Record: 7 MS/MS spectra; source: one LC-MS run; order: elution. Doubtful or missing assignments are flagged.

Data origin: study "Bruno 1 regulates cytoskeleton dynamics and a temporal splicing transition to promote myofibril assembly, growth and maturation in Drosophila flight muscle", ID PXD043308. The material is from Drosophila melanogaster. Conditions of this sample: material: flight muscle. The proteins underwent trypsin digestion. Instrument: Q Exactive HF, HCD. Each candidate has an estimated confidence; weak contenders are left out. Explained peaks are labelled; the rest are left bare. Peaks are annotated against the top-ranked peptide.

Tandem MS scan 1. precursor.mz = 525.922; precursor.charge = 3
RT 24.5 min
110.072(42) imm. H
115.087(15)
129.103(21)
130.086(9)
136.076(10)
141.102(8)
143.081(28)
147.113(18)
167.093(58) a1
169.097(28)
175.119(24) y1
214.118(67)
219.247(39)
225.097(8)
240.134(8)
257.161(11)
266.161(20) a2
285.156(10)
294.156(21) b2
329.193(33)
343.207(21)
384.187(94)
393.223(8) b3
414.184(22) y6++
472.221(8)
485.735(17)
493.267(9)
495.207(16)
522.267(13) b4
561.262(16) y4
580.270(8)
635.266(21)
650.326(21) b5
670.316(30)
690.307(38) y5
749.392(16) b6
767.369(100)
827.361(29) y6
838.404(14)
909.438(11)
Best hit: H[Carbamidomethyl]VVEQVHEEQER [fair] / [Carbamidomethyl]-HVVEQVHEEQER [speculative]
Localization is not certain.

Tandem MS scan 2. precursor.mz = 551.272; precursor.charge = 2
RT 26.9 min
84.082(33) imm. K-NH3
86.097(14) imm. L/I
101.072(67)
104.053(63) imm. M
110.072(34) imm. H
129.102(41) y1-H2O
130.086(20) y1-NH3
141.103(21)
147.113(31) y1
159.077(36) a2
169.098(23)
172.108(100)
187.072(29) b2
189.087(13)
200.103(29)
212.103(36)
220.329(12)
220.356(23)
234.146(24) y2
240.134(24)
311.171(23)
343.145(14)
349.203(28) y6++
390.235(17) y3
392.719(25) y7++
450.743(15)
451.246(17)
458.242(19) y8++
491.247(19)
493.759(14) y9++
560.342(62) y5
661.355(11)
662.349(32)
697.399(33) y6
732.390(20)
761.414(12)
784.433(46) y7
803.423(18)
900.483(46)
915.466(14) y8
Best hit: DAMSHGLK[Formyl]SK [good]

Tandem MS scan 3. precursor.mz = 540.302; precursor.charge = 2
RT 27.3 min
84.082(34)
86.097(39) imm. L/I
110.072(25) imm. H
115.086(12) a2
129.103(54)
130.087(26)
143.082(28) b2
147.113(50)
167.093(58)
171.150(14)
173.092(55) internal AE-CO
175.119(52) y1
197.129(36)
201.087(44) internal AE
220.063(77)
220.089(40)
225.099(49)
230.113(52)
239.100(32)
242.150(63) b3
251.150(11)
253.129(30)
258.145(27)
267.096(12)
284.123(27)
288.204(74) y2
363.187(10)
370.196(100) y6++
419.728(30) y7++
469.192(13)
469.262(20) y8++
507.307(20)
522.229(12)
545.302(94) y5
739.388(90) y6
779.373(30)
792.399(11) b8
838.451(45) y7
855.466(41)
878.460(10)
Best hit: AAVVH[Carbamidomethyl]GAELR [fair]

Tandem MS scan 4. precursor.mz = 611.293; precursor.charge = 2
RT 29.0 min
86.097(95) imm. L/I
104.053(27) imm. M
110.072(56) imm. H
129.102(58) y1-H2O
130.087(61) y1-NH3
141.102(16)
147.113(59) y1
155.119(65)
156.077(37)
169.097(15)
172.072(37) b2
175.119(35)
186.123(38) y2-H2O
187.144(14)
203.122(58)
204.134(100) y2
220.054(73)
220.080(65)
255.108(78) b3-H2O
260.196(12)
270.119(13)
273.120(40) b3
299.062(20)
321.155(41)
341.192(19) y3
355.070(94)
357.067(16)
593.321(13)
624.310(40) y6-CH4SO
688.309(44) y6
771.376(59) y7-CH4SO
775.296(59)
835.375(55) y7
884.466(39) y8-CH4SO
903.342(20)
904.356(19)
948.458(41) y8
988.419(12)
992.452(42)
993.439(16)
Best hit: NGTLFAM[Oxidation]EHGK at M+1 [firm]

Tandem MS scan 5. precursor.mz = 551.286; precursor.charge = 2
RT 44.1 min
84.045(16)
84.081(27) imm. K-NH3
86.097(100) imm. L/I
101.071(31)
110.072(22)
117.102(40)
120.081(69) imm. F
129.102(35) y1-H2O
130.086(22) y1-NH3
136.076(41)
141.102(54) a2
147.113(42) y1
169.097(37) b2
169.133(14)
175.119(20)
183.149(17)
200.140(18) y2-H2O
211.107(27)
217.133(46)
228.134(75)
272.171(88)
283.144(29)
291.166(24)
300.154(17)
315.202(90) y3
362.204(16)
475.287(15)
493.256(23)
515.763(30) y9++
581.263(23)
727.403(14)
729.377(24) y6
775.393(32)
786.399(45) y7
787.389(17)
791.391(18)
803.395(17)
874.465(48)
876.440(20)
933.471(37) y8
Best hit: APFGDE[Carbamidomethyl]LPAK [tentative] / APFGD[Carbamidomethyl]ELPAK [speculative]
Localization is not certain.

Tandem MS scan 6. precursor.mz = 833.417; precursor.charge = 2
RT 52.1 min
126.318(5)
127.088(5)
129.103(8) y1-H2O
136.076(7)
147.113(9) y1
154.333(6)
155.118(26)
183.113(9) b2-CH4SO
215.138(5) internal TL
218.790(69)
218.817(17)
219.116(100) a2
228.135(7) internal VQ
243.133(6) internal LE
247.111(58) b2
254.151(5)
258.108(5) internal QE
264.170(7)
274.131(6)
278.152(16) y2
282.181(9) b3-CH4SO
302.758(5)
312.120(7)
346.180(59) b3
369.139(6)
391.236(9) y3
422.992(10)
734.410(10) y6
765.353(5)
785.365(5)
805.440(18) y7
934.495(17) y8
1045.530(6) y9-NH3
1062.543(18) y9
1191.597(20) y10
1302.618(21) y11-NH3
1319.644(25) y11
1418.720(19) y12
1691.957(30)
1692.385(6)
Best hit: M[Oxidation]VVQEQEATLEIMK at M+1 [firm]

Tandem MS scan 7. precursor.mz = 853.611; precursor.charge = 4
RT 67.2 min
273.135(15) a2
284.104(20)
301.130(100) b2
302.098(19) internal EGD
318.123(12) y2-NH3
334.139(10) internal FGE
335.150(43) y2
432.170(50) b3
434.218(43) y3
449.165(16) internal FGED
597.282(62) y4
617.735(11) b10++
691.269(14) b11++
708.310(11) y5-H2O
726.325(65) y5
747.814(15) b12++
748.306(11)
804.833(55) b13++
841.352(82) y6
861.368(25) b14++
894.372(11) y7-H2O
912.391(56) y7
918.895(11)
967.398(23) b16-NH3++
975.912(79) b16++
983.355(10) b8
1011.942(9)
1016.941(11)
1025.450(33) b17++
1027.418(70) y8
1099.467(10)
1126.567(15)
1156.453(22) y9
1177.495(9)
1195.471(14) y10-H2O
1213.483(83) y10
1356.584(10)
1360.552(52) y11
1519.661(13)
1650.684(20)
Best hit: YHMYSEGDNHFLNINDVFGEDADEYVC[Carbamidomethyl]R at M+2 [firm]